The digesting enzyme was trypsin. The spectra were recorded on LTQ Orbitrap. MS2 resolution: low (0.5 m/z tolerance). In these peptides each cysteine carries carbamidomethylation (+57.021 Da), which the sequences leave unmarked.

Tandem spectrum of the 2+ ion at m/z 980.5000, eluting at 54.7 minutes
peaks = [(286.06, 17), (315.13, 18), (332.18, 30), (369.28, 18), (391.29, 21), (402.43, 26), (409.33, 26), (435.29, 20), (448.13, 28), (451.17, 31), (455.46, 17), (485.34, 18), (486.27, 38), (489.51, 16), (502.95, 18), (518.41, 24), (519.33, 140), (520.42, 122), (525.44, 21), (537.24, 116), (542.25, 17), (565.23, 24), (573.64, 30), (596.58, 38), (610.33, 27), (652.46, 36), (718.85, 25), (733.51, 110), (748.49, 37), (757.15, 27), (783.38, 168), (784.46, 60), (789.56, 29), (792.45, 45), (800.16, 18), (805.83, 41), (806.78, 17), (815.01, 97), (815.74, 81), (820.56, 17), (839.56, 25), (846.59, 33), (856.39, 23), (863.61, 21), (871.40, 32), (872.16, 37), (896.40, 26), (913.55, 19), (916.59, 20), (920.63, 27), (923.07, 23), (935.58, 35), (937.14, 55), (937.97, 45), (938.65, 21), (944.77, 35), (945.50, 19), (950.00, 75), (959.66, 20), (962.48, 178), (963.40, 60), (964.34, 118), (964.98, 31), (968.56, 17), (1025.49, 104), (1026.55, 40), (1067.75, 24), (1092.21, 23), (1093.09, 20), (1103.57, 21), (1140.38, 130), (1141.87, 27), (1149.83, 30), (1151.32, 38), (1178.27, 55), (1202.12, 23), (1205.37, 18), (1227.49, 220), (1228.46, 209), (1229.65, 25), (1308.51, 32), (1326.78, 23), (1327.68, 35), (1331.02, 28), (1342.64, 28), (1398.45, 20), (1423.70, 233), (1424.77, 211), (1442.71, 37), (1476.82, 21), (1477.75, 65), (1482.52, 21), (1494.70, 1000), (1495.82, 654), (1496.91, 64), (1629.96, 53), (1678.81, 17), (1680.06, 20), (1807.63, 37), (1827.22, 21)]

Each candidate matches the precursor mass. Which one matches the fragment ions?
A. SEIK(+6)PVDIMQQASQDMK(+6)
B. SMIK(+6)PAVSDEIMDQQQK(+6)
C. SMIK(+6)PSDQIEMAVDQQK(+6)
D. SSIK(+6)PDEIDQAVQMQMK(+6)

The answer is B. Matched b and y ions per candidate: 7 for A, 21 for B, 10 for C and 5 for D.

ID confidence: 0.99
Assignments: {"332.18": "b3", "391.29": "y3-H2O", "409.33": "y3", "519.33": "y4-H2O", "537.24": "y4", "652.46": "y5", "733.51": "b7", "783.38": "y6", "784.46": "y6 iso1", "792.45": "a8", "815.01": "y14²⁺", "896.40": "y7", "935.58": "b9", "937.14": "y16²⁺", "1025.49": "y8", "1026.55": "y8 iso1", "1140.38": "y9", "1227.49": "y10", "1228.46": "y10 iso1", "1423.70": "b13", "1424.77": "b13 iso1", "1477.75": "y13-NH3", "1494.70": "y13", "1495.82": "y13 iso1"}